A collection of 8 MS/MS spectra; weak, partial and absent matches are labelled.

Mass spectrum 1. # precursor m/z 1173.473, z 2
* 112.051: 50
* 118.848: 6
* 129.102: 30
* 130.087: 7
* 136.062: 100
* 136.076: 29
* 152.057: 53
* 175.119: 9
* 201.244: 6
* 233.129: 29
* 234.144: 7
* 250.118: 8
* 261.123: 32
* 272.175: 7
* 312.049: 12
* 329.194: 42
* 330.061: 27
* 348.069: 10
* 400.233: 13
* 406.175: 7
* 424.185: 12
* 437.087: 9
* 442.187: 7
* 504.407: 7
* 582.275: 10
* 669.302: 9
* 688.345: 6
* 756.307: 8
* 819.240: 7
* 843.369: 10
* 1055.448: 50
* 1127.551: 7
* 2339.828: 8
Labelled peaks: y2+ at 234.144, y6+ at 582.275, y7+ at 669.302, y9+ at 843.369, y11+ at 1055.448, b2+ at 261.123, b3+ at 424.185, y1-H2O+ at 129.102, y1-NH3+ at 130.087, b3-H2O+ at 406.175, a2+ at 233.129, immonium Y at 136.076
Peptide call: YPYPSS(+79.97)PTTTDPDSSSSSSSSK as its M+1 isotope
Confidence in the match: toss-up, 45%
Close rivals: YPYPSSPTT(+79.97)TDPDSSSSSSSSK as its M+1 isotope - long shot, 15%; YPYPSSPTTT(+79.97)DPDSSSSSSSSK as its M+1 isotope - long shot, 10%; YPYPS(+79.97)SPTTTDPDSSSSSSSSK as its M+1 isotope - long shot, 10%
Localization is not certain.

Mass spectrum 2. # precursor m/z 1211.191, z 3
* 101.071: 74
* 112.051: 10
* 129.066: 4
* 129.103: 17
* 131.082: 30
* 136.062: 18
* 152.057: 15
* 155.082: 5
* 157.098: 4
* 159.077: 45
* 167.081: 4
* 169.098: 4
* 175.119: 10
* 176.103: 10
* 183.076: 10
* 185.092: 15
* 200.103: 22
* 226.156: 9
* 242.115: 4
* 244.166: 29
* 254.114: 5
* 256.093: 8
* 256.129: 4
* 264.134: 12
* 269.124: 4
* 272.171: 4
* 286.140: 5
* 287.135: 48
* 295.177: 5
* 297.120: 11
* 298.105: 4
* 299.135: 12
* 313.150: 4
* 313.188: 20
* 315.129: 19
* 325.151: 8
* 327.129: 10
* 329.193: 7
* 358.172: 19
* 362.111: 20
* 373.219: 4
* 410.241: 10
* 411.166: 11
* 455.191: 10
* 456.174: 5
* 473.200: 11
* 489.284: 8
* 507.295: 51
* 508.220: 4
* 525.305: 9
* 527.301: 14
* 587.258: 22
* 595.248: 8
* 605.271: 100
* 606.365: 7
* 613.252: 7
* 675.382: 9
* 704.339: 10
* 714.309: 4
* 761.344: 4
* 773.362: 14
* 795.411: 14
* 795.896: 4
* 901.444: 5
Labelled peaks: y2+ at 244.166, y3+ at 411.166, y4+ at 508.220, y5+ at 605.271, y6+ at 704.339, b2+ at 159.077, b3+ at 287.135, b4+ at 358.172, b5+ at 473.200, y1-H2O+ at 129.103, y2-H2O+ at 226.156, y3-H3PO4+ at 313.188, y3-H3PO4++ at 157.098, y4-H3PO4+ at 410.241, y5-H3PO4+ at 507.295, y5-H2O+ at 587.258, y6-H3PO4+ at 606.365, y7-H3PO4+ at 773.362, b3-H2O+ at 269.124, b5-H2O+ at 455.191, b5-NH3+ at 456.174, b7-H2O+ at 613.252, b8-H2O+ at 714.309, a2+ at 131.082, int(AQ) at 200.103, int(QAD) at 315.129, int(PPS(+79.97)) at 362.111, immonium Q at 101.071
Peptide call: SAQADGTTTTTTTTATTALESGSC(+57.02)DAEKS(+79.97)VPPS(+79.97)PK as its M+2 isotope
Confidence in the match: likely, 70%

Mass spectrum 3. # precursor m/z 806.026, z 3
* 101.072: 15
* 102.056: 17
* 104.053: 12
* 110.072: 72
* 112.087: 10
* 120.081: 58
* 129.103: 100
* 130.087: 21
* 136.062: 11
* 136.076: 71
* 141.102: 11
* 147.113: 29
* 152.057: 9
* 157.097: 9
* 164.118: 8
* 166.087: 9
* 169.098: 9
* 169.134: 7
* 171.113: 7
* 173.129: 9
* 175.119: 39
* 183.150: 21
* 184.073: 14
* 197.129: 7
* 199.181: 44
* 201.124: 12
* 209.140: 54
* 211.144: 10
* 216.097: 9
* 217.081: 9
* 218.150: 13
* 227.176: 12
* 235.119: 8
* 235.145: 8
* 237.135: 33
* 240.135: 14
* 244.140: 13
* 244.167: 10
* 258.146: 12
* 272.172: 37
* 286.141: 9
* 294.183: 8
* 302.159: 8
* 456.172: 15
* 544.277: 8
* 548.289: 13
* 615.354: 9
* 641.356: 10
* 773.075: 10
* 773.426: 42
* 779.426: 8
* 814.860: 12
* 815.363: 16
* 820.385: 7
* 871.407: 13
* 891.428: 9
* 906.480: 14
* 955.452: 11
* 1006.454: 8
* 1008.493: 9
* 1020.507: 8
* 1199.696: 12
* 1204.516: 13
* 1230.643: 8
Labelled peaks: y1+ at 175.119, y4+ at 548.289, y7+ at 891.428, y8+ at 1006.454, b2+ at 237.135, b8+ at 871.407, y10-H3PO4+ at 1204.516, a2+ at 209.140, int(SIG-H2O) at 240.135, int(SIG) at 258.146, immonium E at 102.056, immonium M at 104.053, immonium H at 110.072, immonium R-NH3 at 112.087
Peptide call: HVM(+15.99)TSIGEKLT(+79.97)DDEVDEMIR as its M+2 isotope
Confidence in the match: likely, 80%

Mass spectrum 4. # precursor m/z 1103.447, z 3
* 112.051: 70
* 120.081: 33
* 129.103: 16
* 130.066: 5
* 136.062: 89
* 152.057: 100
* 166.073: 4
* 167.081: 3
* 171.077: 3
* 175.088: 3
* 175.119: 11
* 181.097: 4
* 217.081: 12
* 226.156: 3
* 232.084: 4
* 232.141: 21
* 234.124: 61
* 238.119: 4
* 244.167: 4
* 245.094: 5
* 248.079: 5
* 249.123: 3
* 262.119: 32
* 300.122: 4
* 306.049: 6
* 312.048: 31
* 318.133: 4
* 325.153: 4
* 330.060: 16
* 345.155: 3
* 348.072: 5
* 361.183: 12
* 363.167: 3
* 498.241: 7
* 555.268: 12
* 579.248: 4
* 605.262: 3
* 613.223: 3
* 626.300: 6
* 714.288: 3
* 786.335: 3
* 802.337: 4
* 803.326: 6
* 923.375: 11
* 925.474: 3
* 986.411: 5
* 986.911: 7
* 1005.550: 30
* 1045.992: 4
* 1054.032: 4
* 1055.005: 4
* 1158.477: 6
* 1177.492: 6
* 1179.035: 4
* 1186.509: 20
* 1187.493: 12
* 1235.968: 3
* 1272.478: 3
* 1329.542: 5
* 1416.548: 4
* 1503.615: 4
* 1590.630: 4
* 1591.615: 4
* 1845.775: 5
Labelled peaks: y1+ at 175.119, y2+ at 232.141, y3+ at 361.183, y3++ at 181.097, y4+ at 498.241, y5+ at 555.268, y6+ at 626.300, y7+ at 786.335, y13+ at 1158.477, y16+ at 1329.542, y17+ at 1416.548, y18+ at 1503.615, y19+ at 1590.630, y22+ at 1845.775, y22++ at 923.375, b2+ at 262.119, b3+ at 363.167, b5+ at 579.248, y24-H3PO4++ at 986.411, y28-H3PO4++ at 1186.509, b2-NH3+ at 245.094, b3-H2O+ at 345.155, a2+ at 234.124, int(TDT-H2O) at 300.122, int(TDT) at 318.133, immonium F at 120.081, y24-H3PO4++ M+1 at 986.911
Peptide call: NFTDTSTAPTTTGS(+79.97)PSASSSGGGGGGGGSC(+57.02)AGHEGR as its M+1 isotope
Confidence in the match: very likely, 85%
Theoretical neutral mass: 3306.3117 Da | Share of listed intensity explained: 38% | Order not shown by the fragments: N1-F2, D4-T5, S6-S14, P15-A17, G24-S29

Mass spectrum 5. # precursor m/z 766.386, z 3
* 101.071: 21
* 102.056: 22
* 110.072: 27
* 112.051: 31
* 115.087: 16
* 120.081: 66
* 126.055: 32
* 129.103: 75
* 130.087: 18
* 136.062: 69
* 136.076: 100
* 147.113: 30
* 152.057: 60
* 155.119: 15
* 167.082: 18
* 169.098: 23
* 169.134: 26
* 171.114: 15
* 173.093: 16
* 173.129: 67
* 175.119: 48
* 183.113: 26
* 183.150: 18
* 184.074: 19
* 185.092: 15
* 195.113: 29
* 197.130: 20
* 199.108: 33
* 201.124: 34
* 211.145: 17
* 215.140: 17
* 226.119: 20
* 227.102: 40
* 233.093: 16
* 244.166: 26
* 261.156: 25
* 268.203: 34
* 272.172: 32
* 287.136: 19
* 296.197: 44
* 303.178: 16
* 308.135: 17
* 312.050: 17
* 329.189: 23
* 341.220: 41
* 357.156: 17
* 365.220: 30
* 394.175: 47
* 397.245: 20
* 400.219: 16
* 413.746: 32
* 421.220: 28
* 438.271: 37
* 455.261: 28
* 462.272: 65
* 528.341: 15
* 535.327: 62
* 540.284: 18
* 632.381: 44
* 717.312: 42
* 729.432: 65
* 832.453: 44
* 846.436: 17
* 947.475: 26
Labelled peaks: y1+ at 147.113, y2+ at 244.166, y3+ at 341.220, y3++ at 171.114, y4+ at 438.271, y5+ at 535.327, y6+ at 632.381, y7+ at 729.432, y7++ at 365.220, y8++ at 413.746, y9++ at 462.272, b6++ at 357.156, y1-H2O+ at 129.103, y1-NH3+ at 130.087, y16-NH3++ at 832.453, b3-H3PO4+ at 308.135, b4-H3PO4+ at 421.220, immonium E at 102.056, immonium H at 110.072, immonium Y at 136.076
Peptide call: S(+79.97)HTLPPIYSAPEPPPPPPPPK as its M+1 isotope
Confidence in the match: very likely, 85%
Close rivals: SHT(+79.97)LPPIYSAPEPPPPPPPPK as its M+1 isotope - long shot, 10%
Localization is not certain.
Theoretical neutral mass: 2295.1341 Da | Share of listed intensity explained: 39% | Order not shown by the fragments: S1-P6, I7-E12

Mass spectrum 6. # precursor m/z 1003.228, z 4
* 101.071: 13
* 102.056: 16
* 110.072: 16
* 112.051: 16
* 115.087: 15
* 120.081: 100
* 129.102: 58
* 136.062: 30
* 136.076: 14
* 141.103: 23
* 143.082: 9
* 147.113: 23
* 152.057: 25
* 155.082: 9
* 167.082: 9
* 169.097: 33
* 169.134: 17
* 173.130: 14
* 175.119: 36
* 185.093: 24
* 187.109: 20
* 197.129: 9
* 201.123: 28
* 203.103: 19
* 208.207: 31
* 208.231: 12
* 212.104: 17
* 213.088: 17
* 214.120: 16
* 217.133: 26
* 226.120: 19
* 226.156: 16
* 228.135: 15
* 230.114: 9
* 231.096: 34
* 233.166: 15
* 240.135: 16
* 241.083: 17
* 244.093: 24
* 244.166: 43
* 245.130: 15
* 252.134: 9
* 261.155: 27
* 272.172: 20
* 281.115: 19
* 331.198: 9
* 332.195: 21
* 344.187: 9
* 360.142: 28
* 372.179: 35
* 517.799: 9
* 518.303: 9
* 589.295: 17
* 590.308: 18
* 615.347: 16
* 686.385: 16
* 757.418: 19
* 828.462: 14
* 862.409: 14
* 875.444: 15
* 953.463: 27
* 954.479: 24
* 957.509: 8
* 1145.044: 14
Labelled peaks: y1+ at 147.113, y2+ at 244.166, y3+ at 331.198, y7+ at 615.347, y8+ at 686.385, y9+ at 757.418, y10+ at 828.462, y11+ at 957.509, b2+ at 231.096, b3+ at 360.142, y1-H2O+ at 129.102, y2-H2O+ at 226.156, y5-H2O++ at 228.135, b2-H2O+ at 213.088, a2+ at 203.103, immonium E at 102.056
Peptide call: TEEIETAPAPEPEAERRPS(+79.97)PAAATAEPATEAAAAAAASPK as its M+2 isotope
Confidence in the match: toss-up, 50%
Close rivals: TEEIET(+79.97)APAPEPEAERRPSPAAATAEPATEAAAAAAASPK as its M+2 isotope - long shot, 25%; TEEIETAPAPEPEAERRPSPAAAT(+79.97)AEPATEAAAAAAASPK as its M+2 isotope - long shot, 5%
Localization is not certain.

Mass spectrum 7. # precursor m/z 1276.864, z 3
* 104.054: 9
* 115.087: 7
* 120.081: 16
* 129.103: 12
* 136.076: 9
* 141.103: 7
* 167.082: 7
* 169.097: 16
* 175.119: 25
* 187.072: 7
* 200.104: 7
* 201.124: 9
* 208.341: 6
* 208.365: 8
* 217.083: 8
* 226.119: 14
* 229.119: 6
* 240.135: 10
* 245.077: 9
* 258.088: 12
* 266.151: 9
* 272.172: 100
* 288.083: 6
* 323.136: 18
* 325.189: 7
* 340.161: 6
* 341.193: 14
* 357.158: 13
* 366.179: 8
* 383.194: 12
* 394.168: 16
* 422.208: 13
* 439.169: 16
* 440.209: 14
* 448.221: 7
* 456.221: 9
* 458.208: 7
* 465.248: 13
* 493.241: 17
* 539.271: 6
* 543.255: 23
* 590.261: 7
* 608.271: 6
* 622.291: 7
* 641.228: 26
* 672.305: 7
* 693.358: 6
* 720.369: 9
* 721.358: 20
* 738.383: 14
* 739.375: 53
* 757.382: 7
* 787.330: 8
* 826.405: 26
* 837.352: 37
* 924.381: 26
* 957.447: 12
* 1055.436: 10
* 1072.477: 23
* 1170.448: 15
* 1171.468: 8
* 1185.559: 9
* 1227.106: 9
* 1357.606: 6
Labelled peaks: y1+ at 175.119, y2+ at 272.172, y3+ at 439.169, y5+ at 641.228, y7+ at 837.352, y8+ at 924.381, y10+ at 1170.448, b4+ at 340.161, b8+ at 738.383, y3-H3PO4+ at 341.193, y4-H3PO4+ at 456.221, y5-H3PO4+ at 543.255, y7-H3PO4+ at 739.375, y8-H3PO4+ at 826.405, y9-H3PO4+ at 957.447, y10-H3PO4+ at 1072.477, y11-H3PO4+ at 1185.559, y13-H3PO4+ at 1357.606, b4-NH3+ at 323.136, b5-NH3+ at 394.168, b6-NH3+ at 493.241, b7-NH3+ at 608.271, b8-H2O+ at 720.369, b8-NH3+ at 721.358, int(PA-CO) at 141.103, int(PA) at 169.097, int(AD) at 187.072, int(VT) at 201.124, int(TD) at 217.083, int(GPA) at 226.119, int(DL) at 229.119, int(DE) at 245.077, int(PC(+57.02)) at 258.088, int(DGD) at 288.083, int(GPAV) at 325.189, int(PC(+57.02)V) at 357.158, int(PAVD) at 383.194, int(PC(+57.02)VT) at 458.208, int(PC(+57.02)VTVD) at 672.305, immonium M at 104.054
Peptide call: ANGPAVDLPC(+57.02)VTVDDMTDEADADGDIDMSPVSDS(+79.97)PR as its M+1 isotope
Confidence in the match: very likely, 90%
Theoretical neutral mass: 3826.5533 Da | Share of listed intensity explained: 76% | Order not shown by the fragments: A1-P4, A5-L8, P9-I26, D27-M28, P30-V31, S32-D33

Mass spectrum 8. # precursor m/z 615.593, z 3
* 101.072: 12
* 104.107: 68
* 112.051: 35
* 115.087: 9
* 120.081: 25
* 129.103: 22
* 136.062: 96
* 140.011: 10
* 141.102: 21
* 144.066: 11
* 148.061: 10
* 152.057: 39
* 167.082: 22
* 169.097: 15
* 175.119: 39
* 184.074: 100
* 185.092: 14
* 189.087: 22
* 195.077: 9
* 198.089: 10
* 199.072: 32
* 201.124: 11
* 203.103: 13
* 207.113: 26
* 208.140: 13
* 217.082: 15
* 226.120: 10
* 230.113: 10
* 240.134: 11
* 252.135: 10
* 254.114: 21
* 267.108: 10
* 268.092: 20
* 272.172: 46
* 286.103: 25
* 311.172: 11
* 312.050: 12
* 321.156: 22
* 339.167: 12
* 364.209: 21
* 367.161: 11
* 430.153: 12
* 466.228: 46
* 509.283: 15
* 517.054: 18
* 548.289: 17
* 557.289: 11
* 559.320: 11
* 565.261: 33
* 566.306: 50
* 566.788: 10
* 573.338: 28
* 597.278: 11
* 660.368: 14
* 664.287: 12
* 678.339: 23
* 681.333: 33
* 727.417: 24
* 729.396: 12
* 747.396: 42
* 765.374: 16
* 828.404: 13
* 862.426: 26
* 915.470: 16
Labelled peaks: none
Peptide call: none found

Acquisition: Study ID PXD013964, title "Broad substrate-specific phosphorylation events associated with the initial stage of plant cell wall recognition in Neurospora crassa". The sample was prepared from Neurospora crassa. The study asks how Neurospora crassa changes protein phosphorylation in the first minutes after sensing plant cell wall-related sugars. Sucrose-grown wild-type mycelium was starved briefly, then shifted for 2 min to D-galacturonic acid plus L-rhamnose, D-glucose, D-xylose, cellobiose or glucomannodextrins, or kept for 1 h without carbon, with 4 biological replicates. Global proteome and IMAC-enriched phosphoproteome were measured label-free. enzyme=trypsin. Data acquired on Q Exactive.